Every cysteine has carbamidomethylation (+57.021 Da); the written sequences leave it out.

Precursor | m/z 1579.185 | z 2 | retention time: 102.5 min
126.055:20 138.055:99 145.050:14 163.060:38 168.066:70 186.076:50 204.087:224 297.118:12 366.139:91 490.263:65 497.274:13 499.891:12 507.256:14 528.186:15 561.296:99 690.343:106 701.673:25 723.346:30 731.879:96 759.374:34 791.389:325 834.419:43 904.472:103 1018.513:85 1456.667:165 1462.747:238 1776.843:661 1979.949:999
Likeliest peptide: ENAPLSFN(+1378.48)ITEAGQSAK at M+2, probable
Modified residues: an N-glycan of composition HexNAc2Hex6 on N8; Molecular formula: C128H207N23O68; Calculated monoisotopic mass: 3154.3447 Da; Matched intensity: 90%; Bond coverage: 7 of 16; From protein: SAG-related sequence SRS22C (TGRH88_032070, A0A7J6KAL4); Protein's organism: Toxoplasma gondii; Measured neutral mass: 3156.355 Da (M+2 peak); Order not fixed by the main ion series: E1-A3, P4-F7, G13-K17
Peaks accounted for:
y5 490.26
y6 +A 561.30
y7 +E 690.34
y8 +T 791.39
y9 +I 904.47
y10 +N 1018.51
y14 1462.75
y14++ 731.88
b7 759.37
b3-H2O 297.12
b5-H2O 507.26
HexNAc fragment oxonium 138.06
HexNAc-2H2O oxonium 168.07
HexNAc-H2O oxonium 186.08
HexNAc oxonium 204.09
HexHexNAc oxonium 366.14
Hex2HexNAc oxonium 528.19
Y0 1776.84
Y1 1979.95

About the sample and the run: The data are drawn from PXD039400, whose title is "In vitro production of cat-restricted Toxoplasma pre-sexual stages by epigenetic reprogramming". Species listed for the study: Homo sapiens and Toxoplasma gondii RH. The protease here was trypsin. Data acquired on Q Exactive HF.